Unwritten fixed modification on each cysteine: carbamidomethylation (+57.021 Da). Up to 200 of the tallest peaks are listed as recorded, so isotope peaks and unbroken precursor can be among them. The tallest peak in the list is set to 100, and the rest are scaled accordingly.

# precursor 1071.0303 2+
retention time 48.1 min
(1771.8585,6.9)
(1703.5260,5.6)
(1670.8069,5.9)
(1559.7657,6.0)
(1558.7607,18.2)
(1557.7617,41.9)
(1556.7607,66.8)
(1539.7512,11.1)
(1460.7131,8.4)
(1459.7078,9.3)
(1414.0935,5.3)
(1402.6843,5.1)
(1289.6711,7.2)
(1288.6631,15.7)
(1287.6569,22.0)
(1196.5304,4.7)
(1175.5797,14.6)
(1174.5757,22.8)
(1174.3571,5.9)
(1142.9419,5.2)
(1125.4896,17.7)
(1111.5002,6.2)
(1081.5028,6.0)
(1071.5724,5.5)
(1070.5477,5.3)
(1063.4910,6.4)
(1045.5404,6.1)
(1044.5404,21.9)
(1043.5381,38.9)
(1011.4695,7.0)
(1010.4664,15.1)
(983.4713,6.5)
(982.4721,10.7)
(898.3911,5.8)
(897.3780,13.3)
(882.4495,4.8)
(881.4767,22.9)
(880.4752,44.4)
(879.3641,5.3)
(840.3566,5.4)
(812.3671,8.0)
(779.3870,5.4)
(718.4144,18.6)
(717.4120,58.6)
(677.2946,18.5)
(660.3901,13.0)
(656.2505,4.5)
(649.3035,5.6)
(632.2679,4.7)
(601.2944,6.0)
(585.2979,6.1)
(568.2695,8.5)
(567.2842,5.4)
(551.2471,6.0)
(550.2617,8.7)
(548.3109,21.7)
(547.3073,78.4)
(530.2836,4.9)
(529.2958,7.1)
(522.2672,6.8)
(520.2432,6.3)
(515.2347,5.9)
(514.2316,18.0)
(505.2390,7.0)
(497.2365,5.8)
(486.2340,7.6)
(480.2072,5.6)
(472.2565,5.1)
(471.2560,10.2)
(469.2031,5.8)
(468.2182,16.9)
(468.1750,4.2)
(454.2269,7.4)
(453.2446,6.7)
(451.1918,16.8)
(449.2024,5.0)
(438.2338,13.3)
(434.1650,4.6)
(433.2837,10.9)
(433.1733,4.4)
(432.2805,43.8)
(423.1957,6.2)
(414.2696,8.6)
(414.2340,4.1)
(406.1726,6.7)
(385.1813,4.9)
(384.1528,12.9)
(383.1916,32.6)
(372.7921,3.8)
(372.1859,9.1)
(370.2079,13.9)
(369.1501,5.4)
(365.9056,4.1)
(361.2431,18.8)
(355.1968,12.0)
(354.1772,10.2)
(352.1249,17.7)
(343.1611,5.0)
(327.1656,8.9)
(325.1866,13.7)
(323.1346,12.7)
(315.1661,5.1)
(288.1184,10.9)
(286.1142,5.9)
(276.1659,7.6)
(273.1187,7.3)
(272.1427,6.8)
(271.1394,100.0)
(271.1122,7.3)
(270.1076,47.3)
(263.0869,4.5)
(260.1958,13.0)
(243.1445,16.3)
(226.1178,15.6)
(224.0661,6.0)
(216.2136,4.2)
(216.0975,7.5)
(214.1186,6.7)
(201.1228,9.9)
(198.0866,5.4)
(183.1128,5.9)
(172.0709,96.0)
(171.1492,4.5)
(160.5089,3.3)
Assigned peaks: 260.1958 is y2 +IK, 361.2431 is y3 +T, 432.2805 is y4 +A, 547.3073 is y5 +D, 660.3901 is y6 +I, 717.4120 is y7 +G, 880.4752 is y8 +Y, 1043.5381 is y9 +Y, 1174.5757 is y10 +M, 1287.6569 is y11 +L, 1402.6843 is y12 +D, 1459.7078 is y13 +G, 1556.7607 is y14 +P, 1670.8069 is y15 +N, 1771.8585 is y16 +T, 172.0709 is b2 +GN, 271.1394 is b3 +V, 370.2079 is b4 +V, 471.2560 is b5 +T, 585.2979 is b6 +N, 414.2696 is y4-H2O, 529.2958 is y5-H2O, 530.2836 is y5-NH3, 453.2446 is b5-H2O, 454.2269 is b5-NH3, 567.2842 is b6-H2O, 568.2695 is b6-NH3, 1081.5028 is b11-NH3, 243.1445 is a3, 183.1128 is int(VT-H2O), 198.0866 is int(TN-H2O), 201.1228 is int(VT), 214.1186 is int(NV), 216.0975 is int(TN), 270.1076 is int(PGD), 288.1184 is int(DAT), 315.1661 is int(VTN), 383.1916 is int(PGDL), 384.1528 is int(YYG), 414.2340 is int(NVVT), 449.2024 is int(YGID), 497.2365 is int(YYGI), 514.2316 is int(PGDLM), 677.2946 is int(PGDLMY), 271.1122 is int(PGD) iso1, 272.1427 is b3 iso1, 433.2837 is y4 iso1, 472.2565 is b5 iso1, 515.2347 is int(PGDLM) iso1, 548.3109 is y5 iso1, 718.4144 is y7 iso1, 881.4767 is y8 iso1, 1044.5404 is y9 iso1, 1045.5404 is y9 iso2, 1175.5797 is y10 iso1, 1288.6631 is y11 iso1, 1289.6711 is y11 iso2, 1460.7131 is y13 iso1, 1557.7617 is y14 iso1, 1558.7607 is y14 iso2, 1559.7657 is y14 iso3
Best match: GNVVTNPGDLMYYGIDATIK (almost certain, 99%)
Calculated mass: 2140.0511 Da | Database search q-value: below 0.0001 | Source protein: OmpA/MotB domain protein (Fjoh_0697, A5FM39) | Organism: Flavobacterium johnsoniae | Measured neutral mass: 2140.046 Da | Residues the ladder does not order: G1-N2, I19-K20

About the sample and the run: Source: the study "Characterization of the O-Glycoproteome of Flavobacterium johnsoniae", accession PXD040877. Sample origin: Flavobacterium johnsoniae UW101. The proteins were cleaved with trypsin. Instrument | Orbitrap Fusion Lumos.